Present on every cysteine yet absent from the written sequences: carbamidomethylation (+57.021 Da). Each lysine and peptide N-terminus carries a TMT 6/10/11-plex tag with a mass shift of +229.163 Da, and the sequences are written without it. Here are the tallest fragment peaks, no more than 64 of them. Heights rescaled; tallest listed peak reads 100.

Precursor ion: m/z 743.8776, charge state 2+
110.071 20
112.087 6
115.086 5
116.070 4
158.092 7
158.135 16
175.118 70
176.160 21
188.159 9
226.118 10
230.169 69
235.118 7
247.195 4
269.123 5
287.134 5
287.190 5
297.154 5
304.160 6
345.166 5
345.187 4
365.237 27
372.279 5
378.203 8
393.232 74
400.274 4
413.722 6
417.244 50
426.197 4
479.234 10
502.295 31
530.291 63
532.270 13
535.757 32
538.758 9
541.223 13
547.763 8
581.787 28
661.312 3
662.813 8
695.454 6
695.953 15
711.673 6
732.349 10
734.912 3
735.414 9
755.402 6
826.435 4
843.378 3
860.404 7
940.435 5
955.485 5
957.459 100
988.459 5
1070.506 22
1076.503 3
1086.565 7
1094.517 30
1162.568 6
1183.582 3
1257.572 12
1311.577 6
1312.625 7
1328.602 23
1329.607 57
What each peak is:
175.118,y1 +R
304.160,y2 +E
417.244,y3 +I
532.270,y4 +D
661.312,y5 +E
732.349,y6 +A
860.404,y7 +Q
957.459,y8 +P
479.234,y8^2+
1094.517,y9 +H
547.763,y9^2+
393.232,b1 +Y
530.291,b2 +H
755.402,b4 +PQ
826.435,b5 +A
413.722,b5^2+
955.485,b6 +E
1070.506,b7 +D
535.757,b7^2+
1183.582,b8 +I
1312.625,b9 +E
158.092,y1-NH3
287.134,y2-NH3
843.378,y7-NH3
940.435,y8-NH3
1076.503,y9-H2O
538.758,y9-H2O^2+
365.237,a1
502.295,a2
226.118,internal-PQ
235.118,internal-HP
297.154,internal-PQA
426.197,internal-PQAE
541.223,internal-PQAED
110.071,H immonium
112.087,R-NH3 immonium
230.169,whole tag
Rank 1: YHPQAEDIER
Assignment confidence: near certain
Mods: only the fixed ones | Elemental formula: C62[13C]4H100N17[15N]O21 | Calculated mass: 1485.7415 Da | Mass error: -0.6 ppm | Intensity explained: 73% | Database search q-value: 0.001 | Taxon: Nematostella vectensis | Peptide ends: one end was not made by the enzyme

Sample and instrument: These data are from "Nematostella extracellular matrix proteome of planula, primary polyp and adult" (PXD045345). Material from Nematostella vectensis was analysed. Conditions of this sample: material: decellularized mesoglea (extracellular matrix). The digest was prepared with trypsin. For these measurements the instrument was Q Exactive.